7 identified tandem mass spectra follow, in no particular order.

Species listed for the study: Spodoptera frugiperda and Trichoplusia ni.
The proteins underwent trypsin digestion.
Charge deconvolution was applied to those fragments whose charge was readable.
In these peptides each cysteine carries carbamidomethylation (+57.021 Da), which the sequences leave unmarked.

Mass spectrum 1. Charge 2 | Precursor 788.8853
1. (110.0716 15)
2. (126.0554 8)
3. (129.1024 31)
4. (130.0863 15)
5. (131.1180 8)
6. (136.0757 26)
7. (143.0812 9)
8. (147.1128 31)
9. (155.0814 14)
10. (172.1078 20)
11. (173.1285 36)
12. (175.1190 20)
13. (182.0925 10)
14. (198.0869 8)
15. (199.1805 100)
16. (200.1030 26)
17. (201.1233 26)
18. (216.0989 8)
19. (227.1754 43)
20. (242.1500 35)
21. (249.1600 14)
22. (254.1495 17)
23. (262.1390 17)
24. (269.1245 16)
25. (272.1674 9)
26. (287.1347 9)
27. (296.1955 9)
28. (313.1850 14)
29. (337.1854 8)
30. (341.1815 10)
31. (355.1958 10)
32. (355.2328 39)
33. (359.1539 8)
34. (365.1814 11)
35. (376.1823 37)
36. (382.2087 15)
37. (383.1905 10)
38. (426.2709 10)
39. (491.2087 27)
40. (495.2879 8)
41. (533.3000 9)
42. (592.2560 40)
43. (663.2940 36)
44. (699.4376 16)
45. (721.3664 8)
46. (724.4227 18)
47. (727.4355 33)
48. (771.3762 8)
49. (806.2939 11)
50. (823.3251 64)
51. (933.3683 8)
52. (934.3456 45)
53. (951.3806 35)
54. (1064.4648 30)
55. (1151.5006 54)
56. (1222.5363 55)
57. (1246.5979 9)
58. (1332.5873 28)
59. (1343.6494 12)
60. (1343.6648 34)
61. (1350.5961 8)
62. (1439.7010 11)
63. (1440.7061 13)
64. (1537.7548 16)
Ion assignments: 147.1128 = y1 +K, 262.1390 = y2 +D, 376.1823 = y3 +N, 491.2087 = y4 +D, 592.2560 = y5 +T, 663.2940 = y6 +A, 823.3251 = y7 +C, 951.3806 = y8 +Q, 1064.4648 = y9 +I, 1151.5006 = y10 +S, 1222.5363 = y11 +A, 1350.5961 = y12 +Q, 227.1754 = b2 +LL, 355.2328 = b3 +Q, 426.2709 = b4 +A, 129.1024 = y1-H2O, 130.0863 = y1-NH3, 359.1539 = y3-NH3, 806.2939 = y7-NH3, 933.3683 = y8-H2O, 1332.5873 = y12-H2O, 495.2879 = b5-H2O, 199.1805 = a2, 172.1078 = QA-CO internal, 173.1285 = SI-CO internal, 200.1030 = QA internal, 201.1233 = SI internal, 242.1500 = LQ internal, 269.1245 = QAS-H2O internal, 287.1347 = QAS internal, 313.1850 = LQA internal
Possible sequences:
* LLQASIQCATDNDK 99%
Modified residues: only the fixed ones

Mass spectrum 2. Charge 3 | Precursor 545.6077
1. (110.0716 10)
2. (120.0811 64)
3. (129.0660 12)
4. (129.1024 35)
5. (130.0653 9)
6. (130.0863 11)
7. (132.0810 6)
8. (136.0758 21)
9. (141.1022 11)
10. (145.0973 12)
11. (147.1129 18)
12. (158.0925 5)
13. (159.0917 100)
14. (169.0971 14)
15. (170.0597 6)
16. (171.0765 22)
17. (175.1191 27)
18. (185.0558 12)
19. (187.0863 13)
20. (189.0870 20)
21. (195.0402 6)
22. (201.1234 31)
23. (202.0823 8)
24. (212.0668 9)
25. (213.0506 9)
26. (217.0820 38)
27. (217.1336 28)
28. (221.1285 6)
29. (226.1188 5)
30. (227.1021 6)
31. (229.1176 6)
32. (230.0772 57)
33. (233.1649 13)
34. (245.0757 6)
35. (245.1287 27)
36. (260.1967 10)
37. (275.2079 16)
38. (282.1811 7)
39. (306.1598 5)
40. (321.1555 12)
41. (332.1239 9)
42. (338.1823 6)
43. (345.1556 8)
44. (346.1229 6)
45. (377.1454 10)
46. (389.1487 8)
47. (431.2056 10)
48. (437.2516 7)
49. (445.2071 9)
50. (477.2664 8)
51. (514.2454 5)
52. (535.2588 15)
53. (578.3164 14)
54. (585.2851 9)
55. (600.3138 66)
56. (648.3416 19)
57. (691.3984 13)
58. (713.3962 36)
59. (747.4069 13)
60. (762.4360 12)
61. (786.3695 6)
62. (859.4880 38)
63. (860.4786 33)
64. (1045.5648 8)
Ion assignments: 147.1129 = y1 +K, 275.2079 = y2 +K, 477.2664 = y4 +SD, 578.3164 = y5 +T, 691.3984 = y6 +L, 762.4360 = y7 +A, 859.4880 = y8 +P, 1045.5648 = y9 +W, 217.0820 = b2 +TD, 346.1229 = b3 +E, 129.1024 = y1-H2O, 130.0863 = y1-NH3, 189.0870 = a2, 282.1811 = PAL internal, 431.2056 = PFW internal, 585.2851 = PALTSD internal, 120.0811 = immonium F, 159.0917 = immonium W
Possible sequences:
* TDEPFWPALTSDKK 99%
Modified residues: none

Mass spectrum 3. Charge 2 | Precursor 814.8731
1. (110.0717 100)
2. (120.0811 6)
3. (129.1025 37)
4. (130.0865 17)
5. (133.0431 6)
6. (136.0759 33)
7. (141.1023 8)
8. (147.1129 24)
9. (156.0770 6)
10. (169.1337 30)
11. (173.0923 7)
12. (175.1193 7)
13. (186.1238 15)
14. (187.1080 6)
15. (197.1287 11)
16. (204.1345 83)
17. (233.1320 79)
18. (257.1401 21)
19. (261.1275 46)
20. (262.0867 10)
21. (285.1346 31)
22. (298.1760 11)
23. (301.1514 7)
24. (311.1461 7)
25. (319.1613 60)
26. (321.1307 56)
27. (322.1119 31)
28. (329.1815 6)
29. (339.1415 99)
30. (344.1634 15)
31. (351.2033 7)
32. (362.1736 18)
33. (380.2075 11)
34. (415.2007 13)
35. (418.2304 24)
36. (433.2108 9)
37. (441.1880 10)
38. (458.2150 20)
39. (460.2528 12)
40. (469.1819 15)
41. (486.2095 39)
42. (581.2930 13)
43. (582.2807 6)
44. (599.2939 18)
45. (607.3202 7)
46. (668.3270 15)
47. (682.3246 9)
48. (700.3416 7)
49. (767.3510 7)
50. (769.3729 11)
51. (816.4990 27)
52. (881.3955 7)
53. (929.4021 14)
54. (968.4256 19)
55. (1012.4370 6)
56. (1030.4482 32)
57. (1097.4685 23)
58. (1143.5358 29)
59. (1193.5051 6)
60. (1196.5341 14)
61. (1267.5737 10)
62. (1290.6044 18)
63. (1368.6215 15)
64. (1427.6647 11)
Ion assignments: 147.1129 = y1 +K, 204.1345 = y2 +G, 319.1613 = y3 +D, 418.2304 = y4 +V, 581.2930 = y5 +Y, 668.3270 = y6 +S, 769.3729 = y7 +T, 929.4021 = y8 +C, 1030.4482 = y9 +T, 1143.5358 = y10 +L, 1290.6044 = y11 +F, 1427.6647 = y12 +H, 339.1415 = b3 +SNH, 486.2095 = b4 +F, 599.2939 = b5 +L, 700.3416 = b6 +T, 129.1025 = y1-H2O, 130.0865 = y1-NH3, 186.1238 = y2-H2O, 187.1080 = y2-NH3, 301.1514 = y3-H2O, 1012.4370 = y9-H2O, 321.1307 = b3-H2O, 322.1119 = b3-NH3, 469.1819 = b4-NH3, 682.3246 = b6-H2O, 1193.5051 = b10-H2O, 311.1461 = a3, 458.2150 = a4, 257.1401 = HF-CO internal, 262.0867 = TC internal, 285.1346 = HF internal, 110.0717 = immonium H, 120.0811 = immonium F, 133.0431 = immonium C(cam), 136.0759 = immonium Y
Possible sequences:
* SNHFLTCTSYVDGK 99%
Modified residues: only the fixed ones

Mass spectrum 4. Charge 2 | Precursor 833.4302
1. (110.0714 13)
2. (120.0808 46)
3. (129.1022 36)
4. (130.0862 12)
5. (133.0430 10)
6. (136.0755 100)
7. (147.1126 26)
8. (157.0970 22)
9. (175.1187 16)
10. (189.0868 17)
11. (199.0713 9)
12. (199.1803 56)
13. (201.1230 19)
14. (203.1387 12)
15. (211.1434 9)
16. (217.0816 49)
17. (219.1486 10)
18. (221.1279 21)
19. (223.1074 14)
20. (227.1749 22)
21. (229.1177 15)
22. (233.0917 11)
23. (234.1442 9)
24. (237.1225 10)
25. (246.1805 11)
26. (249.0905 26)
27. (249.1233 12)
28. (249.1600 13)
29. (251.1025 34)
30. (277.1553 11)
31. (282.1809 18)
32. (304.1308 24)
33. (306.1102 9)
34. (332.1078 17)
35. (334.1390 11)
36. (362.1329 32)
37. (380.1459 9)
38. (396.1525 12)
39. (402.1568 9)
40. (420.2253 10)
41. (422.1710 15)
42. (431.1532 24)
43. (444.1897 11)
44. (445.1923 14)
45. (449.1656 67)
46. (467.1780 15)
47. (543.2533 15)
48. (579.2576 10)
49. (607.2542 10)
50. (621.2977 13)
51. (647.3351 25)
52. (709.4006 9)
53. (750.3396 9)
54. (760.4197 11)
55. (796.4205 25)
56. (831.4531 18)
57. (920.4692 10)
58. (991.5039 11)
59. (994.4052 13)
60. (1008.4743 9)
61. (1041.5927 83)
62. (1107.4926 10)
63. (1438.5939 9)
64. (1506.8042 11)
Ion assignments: 147.1126 = y1 +K, 246.1805 = y2 +V, 647.3351 = y6, 760.4197 = y7 +I, 831.4531 = y8 +A, 1041.5927 = y10 +PL, 157.0970 = b2 +GV, 304.1308 = b3 +M(ox), 130.0862 = y1-NH3, 444.1897 = b5-H2O, 607.2542 = b6-H2O, 129.1022 = a2, 282.1809 = PLA internal, 306.1102 = M(ox)TG internal, 136.0755 = immonium Y
Possible sequences:
* GVM(ox)TGYPLAINATDVK 99%
Modified residues: oxidation on M3

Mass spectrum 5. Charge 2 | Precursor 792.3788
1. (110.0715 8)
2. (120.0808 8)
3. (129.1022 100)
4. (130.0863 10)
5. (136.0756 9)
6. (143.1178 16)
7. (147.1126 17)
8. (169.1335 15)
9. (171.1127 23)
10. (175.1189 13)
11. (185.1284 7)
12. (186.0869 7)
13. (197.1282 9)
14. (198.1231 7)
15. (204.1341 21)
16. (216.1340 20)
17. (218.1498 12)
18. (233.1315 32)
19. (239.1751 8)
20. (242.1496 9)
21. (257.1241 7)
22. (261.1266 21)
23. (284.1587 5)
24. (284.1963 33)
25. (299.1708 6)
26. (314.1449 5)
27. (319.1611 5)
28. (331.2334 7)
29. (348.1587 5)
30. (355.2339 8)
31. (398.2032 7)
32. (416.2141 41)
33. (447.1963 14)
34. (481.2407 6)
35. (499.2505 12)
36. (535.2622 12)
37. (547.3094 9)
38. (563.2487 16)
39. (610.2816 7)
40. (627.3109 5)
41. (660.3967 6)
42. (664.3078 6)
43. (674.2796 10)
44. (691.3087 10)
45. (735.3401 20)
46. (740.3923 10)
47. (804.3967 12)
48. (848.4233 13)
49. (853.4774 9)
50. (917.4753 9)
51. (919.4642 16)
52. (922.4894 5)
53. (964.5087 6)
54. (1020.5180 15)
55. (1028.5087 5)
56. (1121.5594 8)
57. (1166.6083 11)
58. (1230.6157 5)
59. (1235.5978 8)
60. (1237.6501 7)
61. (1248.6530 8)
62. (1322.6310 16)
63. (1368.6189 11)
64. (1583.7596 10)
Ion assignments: 147.1126 = y1 +K, 218.1498 = y2 +A, 331.2334 = y3 +L, 547.3094 = y5 +SE, 660.3967 = y6 +L, 922.4894 = y8 +FD, 1368.6189 = y12, 216.1340 = b2 +SK, 129.1022 = y1-H2O, 130.0863 = y1-NH3, 198.1231 = b2-H2O, 120.0808 = immonium F
Possible sequences:
* SKSDDEFDLSELAK 90%
Modified residues: none

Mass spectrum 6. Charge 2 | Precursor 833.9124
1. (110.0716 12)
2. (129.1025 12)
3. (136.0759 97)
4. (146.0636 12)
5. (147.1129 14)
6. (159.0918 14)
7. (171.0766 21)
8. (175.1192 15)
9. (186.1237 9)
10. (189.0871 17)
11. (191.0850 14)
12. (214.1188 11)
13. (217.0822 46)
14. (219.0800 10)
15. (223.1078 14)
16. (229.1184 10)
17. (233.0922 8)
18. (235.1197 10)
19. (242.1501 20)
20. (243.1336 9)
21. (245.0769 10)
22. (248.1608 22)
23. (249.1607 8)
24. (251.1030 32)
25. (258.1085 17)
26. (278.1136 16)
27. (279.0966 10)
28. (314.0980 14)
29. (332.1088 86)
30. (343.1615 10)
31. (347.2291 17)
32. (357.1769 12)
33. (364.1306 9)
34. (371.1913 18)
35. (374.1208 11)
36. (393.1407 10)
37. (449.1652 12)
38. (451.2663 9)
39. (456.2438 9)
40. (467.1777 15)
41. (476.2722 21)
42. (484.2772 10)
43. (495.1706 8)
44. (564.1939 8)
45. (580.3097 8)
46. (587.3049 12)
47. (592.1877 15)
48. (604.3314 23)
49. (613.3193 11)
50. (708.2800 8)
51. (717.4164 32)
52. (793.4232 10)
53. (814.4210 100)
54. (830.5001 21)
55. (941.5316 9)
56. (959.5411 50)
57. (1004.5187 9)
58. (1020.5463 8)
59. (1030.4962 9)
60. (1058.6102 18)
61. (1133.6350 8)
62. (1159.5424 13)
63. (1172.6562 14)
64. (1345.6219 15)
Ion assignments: 147.1129 = y1 +K, 248.1608 = y2 +T, 347.2291 = y3 +V, 476.2722 = y4 +E, 604.3314 = y5 +Q, 717.4164 = y6 +I, 830.5001 = y7 +I, 959.5411 = y8 +E, 1058.6102 = y9 +V, 1172.6562 = y10 +N, 217.0822 = b2 +TD, 332.1088 = b3 +D, 495.1706 = b4 +Y, 708.2800 = b6 +NV, 129.1025 = y1-H2O, 587.3049 = y5-NH3, 941.5316 = y8-H2O, 314.0980 = b3-H2O, 592.1877 = b5-NH3, 189.0871 = a2, 467.1777 = a4, 186.1237 = NV-CO internal, 214.1188 = NV internal, 229.1184 = VE internal, 242.1501 = IQ internal, 243.1336 = EI internal, 251.1030 = DY-CO internal, 258.1085 = QE internal, 278.1136 = YN internal, 279.0966 = DY internal, 343.1615 = NVE internal, 357.1769 = QEV internal, 371.1913 = IQE internal, 393.1407 = DYN internal, 456.2438 = NVEI internal, 484.2772 = EIIQ internal, 136.0759 = immonium Y
Possible sequences:
* TDDYNVEIIQEVTK 99%
Modified residues: none

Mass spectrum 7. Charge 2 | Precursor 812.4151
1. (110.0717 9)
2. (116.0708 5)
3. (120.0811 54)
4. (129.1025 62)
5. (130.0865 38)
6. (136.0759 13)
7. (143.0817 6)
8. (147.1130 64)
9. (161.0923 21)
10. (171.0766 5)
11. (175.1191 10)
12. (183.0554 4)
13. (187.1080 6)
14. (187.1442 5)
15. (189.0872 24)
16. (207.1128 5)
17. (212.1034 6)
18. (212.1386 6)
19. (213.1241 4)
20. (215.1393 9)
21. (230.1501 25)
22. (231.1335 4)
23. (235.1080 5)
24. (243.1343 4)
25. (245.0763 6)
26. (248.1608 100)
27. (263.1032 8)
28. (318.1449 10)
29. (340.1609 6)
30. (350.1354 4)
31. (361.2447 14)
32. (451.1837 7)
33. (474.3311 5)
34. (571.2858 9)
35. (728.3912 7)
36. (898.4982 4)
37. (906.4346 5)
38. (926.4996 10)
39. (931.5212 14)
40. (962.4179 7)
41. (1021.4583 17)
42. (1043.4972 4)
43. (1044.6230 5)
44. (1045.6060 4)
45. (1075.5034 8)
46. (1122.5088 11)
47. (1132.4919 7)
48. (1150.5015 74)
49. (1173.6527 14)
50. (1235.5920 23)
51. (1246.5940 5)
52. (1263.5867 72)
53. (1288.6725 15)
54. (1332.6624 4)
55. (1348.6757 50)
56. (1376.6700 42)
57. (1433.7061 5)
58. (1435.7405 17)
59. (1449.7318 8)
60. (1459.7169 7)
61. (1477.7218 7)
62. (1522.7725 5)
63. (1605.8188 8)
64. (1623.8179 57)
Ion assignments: 147.1130 = y1 +K, 248.1608 = y2 +T, 361.2447 = y3 +I, 474.3311 = y4 +L, 931.5212 = y8, 1173.6527 = y10 +EL, 1288.6725 = y11 +D, 1435.7405 = y12 +F, 1522.7725 = y13 +S, 189.0872 = b2 +TS, 451.1837 = b4 +FD, 906.4346 = b8, 1021.4583 = b9 +D, 1150.5015 = b10 +E, 1263.5867 = b11 +L, 1376.6700 = b12 +I, 1477.7218 = b13 +T, 129.1025 = y1-H2O, 130.0865 = y1-NH3, 230.1501 = y2-H2O, 231.1335 = y2-NH3, 171.0766 = b2-H2O, 318.1449 = b3-H2O, 1132.4919 = b10-H2O, 1459.7169 = b13-H2O, 161.0923 = a2, 1122.5088 = a10, 1235.5920 = a11, 1348.6757 = a12, 1449.7318 = a13, 1623.8179 = p, 187.1442 = IT-CO internal, 207.1128 = SF-CO internal, 215.1393 = IT internal, 235.1080 = SF internal, 243.1343 = EL internal, 245.0763 = DE internal, 263.1032 = FD internal, 350.1354 = SFD internal, 120.0811 = immonium F
Possible sequences:
* TSFDELGRDELITK 99%
Modified residues: none